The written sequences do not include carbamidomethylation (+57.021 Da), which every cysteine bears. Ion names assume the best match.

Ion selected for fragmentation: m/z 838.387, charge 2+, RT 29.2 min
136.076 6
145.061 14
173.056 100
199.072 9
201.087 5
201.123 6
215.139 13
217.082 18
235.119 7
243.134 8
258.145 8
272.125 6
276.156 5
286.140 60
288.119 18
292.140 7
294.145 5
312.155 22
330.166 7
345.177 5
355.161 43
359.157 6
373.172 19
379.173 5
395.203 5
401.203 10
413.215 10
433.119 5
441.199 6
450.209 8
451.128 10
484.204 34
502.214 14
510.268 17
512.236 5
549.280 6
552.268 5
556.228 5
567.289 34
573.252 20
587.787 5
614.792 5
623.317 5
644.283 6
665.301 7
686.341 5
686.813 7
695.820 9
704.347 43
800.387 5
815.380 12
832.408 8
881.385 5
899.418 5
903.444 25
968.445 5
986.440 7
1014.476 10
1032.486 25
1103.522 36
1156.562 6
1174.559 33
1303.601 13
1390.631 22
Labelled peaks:
mz,ion
145.061,a(1)
173.056,b(1)
199.072,int. SE-H2O
201.087,int. EA
201.123,int. LS
217.082,int. SE
235.119,int. PH
258.145,a(2)
272.125,int. EAA
276.156,y(3)
286.140,b(2)
288.119,int. SEA
292.140,int. HGP
312.155,int. LSE-H2O
330.166,int. LSE
345.177,a(3)
355.161,b(3)-H2O
359.157,int. SEAA
373.172,b(3)
379.173,int. GPHS
395.203,y(4)-H2O
401.203,int. LSEA
413.215,y(4)
484.204,b(4)-H2O
502.214,b(4)
510.268,y(5)
549.280,y(6)-H2O
552.268,y(11)(2+)
567.289,y(6)
573.252,b(5)
587.787,y(12)(2+)
644.283,b(6)
686.341,y(7)-H2O
686.813,y(14)-H2O(2+)
695.820,y(14)(2+)
704.347,y(7)
815.380,y(8)-NH3
832.408,y(8)
903.444,y(9)
1014.476,y(10)-H2O
1032.486,y(10)
1103.522,y(11)
1174.559,y(12)
1303.601,y(13)
1390.631,y(14)
Candidates:
- [+43.0058]-ELSEAAEAQHGPHSAV, probability 99%
Explained intensity: 87%
Protein: Syntaxin-11 (STX11, O75558)
Position in protein: 109-124
Taxon: Homo sapiens
Order taken from the database: S14-V16

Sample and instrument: Origin (species): Homo sapiens. Conditions of this sample: clinical group: histologically normal; time: adult; material: monocytes; extract: basic reversed-phase peptide fractionation; method: basic reversed-phase fractionation, LTQ Orbitrap Elite; fraction: 10. Fragmentation was done with HCD.